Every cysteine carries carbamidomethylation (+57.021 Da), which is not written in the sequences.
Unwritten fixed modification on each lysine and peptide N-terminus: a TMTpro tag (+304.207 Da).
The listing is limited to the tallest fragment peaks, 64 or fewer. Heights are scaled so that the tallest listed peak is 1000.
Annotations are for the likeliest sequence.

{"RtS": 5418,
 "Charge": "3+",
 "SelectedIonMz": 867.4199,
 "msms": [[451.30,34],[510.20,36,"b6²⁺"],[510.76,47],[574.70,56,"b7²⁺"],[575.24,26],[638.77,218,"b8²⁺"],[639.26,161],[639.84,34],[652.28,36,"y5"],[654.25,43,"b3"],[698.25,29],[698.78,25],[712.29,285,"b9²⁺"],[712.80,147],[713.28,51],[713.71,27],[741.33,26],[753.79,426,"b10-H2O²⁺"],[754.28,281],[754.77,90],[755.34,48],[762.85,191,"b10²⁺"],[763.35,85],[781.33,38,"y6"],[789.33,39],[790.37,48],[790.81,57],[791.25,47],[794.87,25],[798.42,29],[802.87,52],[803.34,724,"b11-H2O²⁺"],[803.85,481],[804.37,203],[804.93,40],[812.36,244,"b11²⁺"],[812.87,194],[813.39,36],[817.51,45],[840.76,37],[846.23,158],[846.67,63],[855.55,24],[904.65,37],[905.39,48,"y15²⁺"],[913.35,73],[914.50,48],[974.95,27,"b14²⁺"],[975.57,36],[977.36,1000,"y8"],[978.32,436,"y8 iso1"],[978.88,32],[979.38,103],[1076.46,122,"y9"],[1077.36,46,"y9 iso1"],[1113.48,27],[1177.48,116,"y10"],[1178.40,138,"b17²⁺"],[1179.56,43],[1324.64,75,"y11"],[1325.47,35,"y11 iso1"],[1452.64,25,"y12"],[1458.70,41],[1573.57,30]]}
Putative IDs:
1. DSFHLDEQFTVPVEM(+15.99)MQAR, probability 60%
2. DSFHLDEQFTVPVEMM(+15.99)QAR, probability 40%
The site of the modification is ambiguous.

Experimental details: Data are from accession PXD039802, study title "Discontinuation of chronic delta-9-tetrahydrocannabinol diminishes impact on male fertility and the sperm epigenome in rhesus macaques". Origin (species): Macaca mulatta. Seminal fluid proteins digested on S-Trap micro with trypsin, labelled with TMTpro 18-plex in two plexes with pooled references; 2D reversed-phase fractionation (20 fractions), 140-min LC, Orbitrap Fusion SPS-MS3. The sample: run type: fraction series; material: seminal fluid; mixed conditions: pre-THC, moderate THC, heavy THC and post-discontinuation samples plus pooled reference. Protease for the digest: trypsin. The instrument in this experiment was Orbitrap Fusion. Expect fragment mass errors of up to 0.5 m/z.